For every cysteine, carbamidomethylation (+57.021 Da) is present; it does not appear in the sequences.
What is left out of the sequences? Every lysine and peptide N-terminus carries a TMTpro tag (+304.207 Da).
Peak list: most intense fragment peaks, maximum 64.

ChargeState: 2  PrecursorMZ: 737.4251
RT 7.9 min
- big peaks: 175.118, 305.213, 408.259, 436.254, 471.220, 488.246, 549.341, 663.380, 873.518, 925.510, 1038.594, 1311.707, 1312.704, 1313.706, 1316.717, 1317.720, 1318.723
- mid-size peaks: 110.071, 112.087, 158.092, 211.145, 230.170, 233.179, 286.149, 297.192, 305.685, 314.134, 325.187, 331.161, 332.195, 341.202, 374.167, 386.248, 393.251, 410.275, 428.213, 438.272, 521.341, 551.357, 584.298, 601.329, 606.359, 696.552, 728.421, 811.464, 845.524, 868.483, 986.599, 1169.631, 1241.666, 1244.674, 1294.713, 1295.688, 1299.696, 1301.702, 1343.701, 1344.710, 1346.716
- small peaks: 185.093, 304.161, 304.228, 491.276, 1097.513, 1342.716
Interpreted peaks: 175.118 -> y1, 304.161 -> y2, 488.246 -> y4, 601.329 -> y5, 811.464 -> y7, 868.483 -> y8, 925.510 -> y9, 1038.594 -> y10, 436.254 -> b1, 549.341 -> b2, 606.359 -> b3, 663.380 -> b4, 873.518 -> b6, 986.599 -> b7, 158.092 -> y1-17, 286.149 -> y2-18, 374.167 -> y3-17, 471.220 -> y4-17, 584.298 -> y5-17, 408.259 -> a1, 521.341 -> a2, 845.524 -> a6, 728.421 -> p-18^2+, 185.093 -> int(PS), 211.145 -> int(PI), 314.134 -> int(PSE), 325.187 -> int(IGGP), 112.087 -> R-17 immonium, 305.213 -> whole tag
First choice: MIGGPILPSER (near certain)
Modifications: only the fixed ones | Chemical formula: C59[13C]7H113N15[15N]2O18S | Calculated monoisotopic mass: 1472.8346 Da | Precursor mass error: +0.7 ppm | Cleavages seen: 8 of 10 | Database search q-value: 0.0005 | Measured neutral mass: 1472.836 Da | Residues whose order the peaks leave open: P5-I6, P8-S9

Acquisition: The sample is from Homo sapiens. Experimental condition: run type: fraction series; material: spinal cord tissue; extract: high-pH reversed-phase peptide fraction; fraction: 06. Enzyme: trypsin. Instrument and fragmentation method: Orbitrap Astral, HCD.